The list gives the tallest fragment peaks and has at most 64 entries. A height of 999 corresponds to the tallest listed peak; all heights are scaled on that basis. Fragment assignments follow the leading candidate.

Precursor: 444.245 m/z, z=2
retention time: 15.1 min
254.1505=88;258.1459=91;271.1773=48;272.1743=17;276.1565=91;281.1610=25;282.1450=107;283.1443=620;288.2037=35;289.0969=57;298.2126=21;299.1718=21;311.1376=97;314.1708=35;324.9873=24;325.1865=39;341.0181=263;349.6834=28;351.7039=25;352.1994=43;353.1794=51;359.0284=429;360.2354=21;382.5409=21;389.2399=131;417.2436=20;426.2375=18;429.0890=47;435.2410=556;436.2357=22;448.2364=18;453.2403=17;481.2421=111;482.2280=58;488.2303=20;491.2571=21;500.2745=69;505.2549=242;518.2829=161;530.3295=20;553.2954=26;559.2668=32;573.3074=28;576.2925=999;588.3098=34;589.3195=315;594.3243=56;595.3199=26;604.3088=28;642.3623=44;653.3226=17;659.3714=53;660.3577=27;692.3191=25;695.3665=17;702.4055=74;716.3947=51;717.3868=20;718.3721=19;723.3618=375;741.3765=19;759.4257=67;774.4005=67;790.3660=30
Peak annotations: [(276.1565, "y(2) +EK"), (389.2399, "y(3) +L"), (518.2829, "y(4) +E"), (589.3195, "y(5) +A"), (702.4055, "y(6) +L"), (351.7039, "y(6)++"), (759.4257, "y(7) +G"), (299.1718, "b(3) +QGL"), (741.3765, "b(7)"), (258.1459, "y(2)-H2O"), (500.2745, "y(4)-H2O"), (281.1610, "b(3)-H2O"), (282.1450, "b(3)-NH3"), (352.1994, "b(4)-H2O"), (353.1794, "b(4)-NH3"), (481.2421, "b(5)-H2O"), (482.2280, "b(5)-NH3"), (594.3243, "b(6)-H2O"), (723.3618, "b(7)-H2O"), (271.1773, "a(3)"), (435.2410, "precursor-H2O++"), (314.1708, "int. LAE")]
Match: QGLAELEK
Reliability: confident, 99%
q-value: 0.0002

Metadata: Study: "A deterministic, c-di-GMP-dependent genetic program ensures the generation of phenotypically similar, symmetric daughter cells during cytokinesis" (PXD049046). The sample was taken from Myxococcus xanthus. Enzyme: trypsin. The instrument was Orbitrap Exploris 480, and the fragmentation method was HCD.